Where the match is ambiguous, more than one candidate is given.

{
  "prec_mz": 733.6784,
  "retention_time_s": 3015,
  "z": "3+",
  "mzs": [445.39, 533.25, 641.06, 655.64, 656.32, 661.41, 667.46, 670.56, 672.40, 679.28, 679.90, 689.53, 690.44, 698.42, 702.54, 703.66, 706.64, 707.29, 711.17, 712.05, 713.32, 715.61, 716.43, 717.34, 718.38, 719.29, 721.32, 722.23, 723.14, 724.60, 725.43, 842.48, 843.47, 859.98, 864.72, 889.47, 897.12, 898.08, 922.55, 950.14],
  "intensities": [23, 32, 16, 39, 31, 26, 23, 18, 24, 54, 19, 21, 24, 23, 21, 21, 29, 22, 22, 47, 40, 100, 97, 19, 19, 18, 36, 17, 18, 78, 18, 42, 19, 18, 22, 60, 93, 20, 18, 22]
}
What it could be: {"NGLGELEQ[+0.9840]PENQPGSSIM[+15.9949]PGK": 0.40, "N[+0.9840]GLGELEQPENQPGSSIM[+15.9949]PGK": 0.15}
Precursor neutral mass: 2198.013 Da
Assignments (first sequence):
| m/z | ion |
|---|---|
| 889.47 | y_9 |
| 445.39 | y_9++ |
| 679.28 | y_13++ |
| 713.32 | b_7 |
| 842.48 | b_8 |
| 655.64 | b_12++ |
| 950.14 | b_18++ |
| 843.47 | b_8 iso1 |

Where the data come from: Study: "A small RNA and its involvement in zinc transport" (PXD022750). Sample organism: Haloferax volcanii. Sample conditions: strain: H66; genotype: wild type; material: cells; extract: cytosolic fraction; medium: Hv-Ca medium with uracil; time: exponential phase (OD650 0.6-0.74). Digest: trypsin. The peptide ions were fragmented by CID; the mass spectrometer was LTQ Orbitrap Velos. MS2 resolution: low (0.5 m/z tolerance).